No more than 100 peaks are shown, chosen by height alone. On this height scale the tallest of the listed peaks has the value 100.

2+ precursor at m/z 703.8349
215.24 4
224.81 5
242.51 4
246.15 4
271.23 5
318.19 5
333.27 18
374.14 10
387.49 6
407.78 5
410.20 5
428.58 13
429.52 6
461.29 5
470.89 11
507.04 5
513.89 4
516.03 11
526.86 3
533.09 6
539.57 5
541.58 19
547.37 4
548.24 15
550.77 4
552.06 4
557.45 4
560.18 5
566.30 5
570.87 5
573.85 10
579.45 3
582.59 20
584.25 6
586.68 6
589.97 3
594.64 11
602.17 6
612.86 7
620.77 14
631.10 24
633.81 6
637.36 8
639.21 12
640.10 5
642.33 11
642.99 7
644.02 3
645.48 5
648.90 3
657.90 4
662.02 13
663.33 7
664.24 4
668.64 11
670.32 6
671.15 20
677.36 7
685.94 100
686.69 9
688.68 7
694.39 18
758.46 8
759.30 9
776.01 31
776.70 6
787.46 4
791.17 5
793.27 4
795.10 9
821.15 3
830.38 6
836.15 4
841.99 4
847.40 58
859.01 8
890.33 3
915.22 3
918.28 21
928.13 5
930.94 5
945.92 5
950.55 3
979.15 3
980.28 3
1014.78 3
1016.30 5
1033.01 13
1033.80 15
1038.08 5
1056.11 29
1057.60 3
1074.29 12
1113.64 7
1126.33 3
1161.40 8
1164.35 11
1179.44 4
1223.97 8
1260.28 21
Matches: {"EIMDAANNSGASVK": 0.99}
Elemental formula: C56H95N17O23S
Calculated mass: 1405.6507 Da
Precursor mass error: +3.2 ppm
Matched intensity: 35%
Bond coverage: 11 of 13
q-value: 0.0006
Protein's organism: Trichococcus patagoniensis
Neutral mass: 1405.655 Da
Labelled peaks:
- 246.15: y2
- 333.27: y3
- 548.24: y6
- 662.02: y7
- 776.01: y8
- 847.40: y9
- 918.28: y10
- 1164.35: y12
- 582.59: y12++
- 639.21: y13++
- 374.14: b3
- 560.18: b5
- 631.10: b6
- 859.01: b8
- 1074.29: b11
- 1161.40: b12
- 1260.28: b13
- 1016.30: y11-NH3
- 573.85: y12-H2O++
- 224.81: b2-H2O
- 470.89: b4-H2O
- 928.13: b9-H2O

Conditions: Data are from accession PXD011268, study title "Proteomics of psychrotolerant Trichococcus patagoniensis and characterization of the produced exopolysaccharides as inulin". The sample originates from Trichococcus patagoniensis. Experimental condition: strain: DSM 18806T; material: cells; treatment: growth at 30 °C; extract: French press lysate, in-gel tryptic digest; fraction: gel slice d. Protease for the digest: trypsin. The instrument was LTQ Orbitrap, and the fragmentation method was CID. Fragment tolerance: 0.5 m/z.